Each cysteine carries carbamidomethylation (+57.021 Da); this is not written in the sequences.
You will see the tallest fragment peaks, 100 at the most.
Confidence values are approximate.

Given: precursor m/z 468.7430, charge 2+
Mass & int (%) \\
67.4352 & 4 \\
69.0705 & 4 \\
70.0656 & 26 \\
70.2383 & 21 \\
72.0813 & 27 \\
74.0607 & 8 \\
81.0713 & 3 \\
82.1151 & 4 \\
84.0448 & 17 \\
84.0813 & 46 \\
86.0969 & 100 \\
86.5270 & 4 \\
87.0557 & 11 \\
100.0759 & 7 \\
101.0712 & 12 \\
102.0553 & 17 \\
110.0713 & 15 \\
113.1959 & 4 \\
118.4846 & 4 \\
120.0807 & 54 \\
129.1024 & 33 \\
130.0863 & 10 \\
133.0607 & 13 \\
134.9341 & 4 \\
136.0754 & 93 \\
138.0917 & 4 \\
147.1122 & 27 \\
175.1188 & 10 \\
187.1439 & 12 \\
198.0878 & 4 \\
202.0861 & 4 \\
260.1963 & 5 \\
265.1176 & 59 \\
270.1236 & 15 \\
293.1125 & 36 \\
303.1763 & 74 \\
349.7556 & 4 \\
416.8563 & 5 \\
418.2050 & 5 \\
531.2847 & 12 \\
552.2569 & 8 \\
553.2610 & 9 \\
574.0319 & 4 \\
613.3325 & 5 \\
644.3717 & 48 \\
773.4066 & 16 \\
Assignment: YEIIDQR
Posterior probability: 0.99
Also possible: n/a
Precursor error: +0.2 ppm | Cleavages seen: 6 of 6
Fragment ions: [(84.0448, "E-H2O immonium"), (86.0969, "L/I immonium"), (101.0712, "Q immonium"), (102.0553, "E immonium"), (136.0754, "Y immonium"), (175.1188, "y1"), (265.1176, "a2"), (293.1125, "b2"), (303.1763, "y2"), (418.2050, "y3"), (531.2847, "y4"), (644.3717, "y5"), (773.4066, "y6")]

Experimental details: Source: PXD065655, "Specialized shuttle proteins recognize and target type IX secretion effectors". The sample derives from Flavobacterium johnsoniae. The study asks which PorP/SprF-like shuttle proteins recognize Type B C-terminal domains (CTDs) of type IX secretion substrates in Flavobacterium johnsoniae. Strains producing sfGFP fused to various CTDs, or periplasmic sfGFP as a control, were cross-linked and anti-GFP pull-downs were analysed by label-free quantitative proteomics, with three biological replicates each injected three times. Sample conditions: strain: CJ1827 (streptomycin-resistant derivative of ATCC 17061); material: cell lysate; medium: Casitone Yeast Extract (CYE); extract: anti-GFP co-immunoprecipitation after DSSO cross-linking. The sample was digested using trypsin. The instrument used was Q Exactive Plus. Processing: isotope clusters collapsed and converted to charge 1; other peaks left as measured.